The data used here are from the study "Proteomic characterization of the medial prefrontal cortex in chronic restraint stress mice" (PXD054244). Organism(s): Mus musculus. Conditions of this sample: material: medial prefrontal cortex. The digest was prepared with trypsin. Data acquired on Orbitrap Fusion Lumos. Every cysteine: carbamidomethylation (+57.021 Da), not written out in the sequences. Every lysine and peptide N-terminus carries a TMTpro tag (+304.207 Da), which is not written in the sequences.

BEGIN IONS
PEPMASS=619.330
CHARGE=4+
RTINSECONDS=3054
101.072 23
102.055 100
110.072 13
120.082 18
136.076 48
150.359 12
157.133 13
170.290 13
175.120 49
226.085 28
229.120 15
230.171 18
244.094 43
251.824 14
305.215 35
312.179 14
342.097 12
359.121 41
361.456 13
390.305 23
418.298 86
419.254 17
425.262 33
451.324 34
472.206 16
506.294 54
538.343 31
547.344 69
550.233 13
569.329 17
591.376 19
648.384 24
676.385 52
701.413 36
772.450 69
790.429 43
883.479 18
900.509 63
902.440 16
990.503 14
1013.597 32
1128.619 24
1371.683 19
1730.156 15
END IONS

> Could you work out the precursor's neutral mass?
Applying (m/z − 1.00728) × 4 yields 2473.291 Da.

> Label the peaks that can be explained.
175.120 → y1 +R
312.179 → y2 +H
425.262 → y3 +L
538.343 → y4 +I
701.413 → y5 +Y
772.450 → y6 +A
900.509 → y7 +Q
1013.597 → y8 +L
1128.619 → y9 +D
418.298 → b1 +L
547.344 → b2 +E
676.385 → b3 +E
790.429 → b4 +N
990.503 → b6 +EA
883.479 → y7-NH3
902.440 → b5-NH3
390.305 → a1
648.384 → a3
226.085 → EN-H2O internal
229.120 → ID internal
244.094 → EN internal
359.121 → DQD internal
472.206 → IDQD internal
101.072 → imm(Q)
102.055 → imm(E)
110.072 → imm(H)
136.076 → imm(Y)
305.215 → intact tag

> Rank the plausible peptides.
LEENEAIDQDLQAYILHR
Probability correct: 99%

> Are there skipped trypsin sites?
No missed cleavages.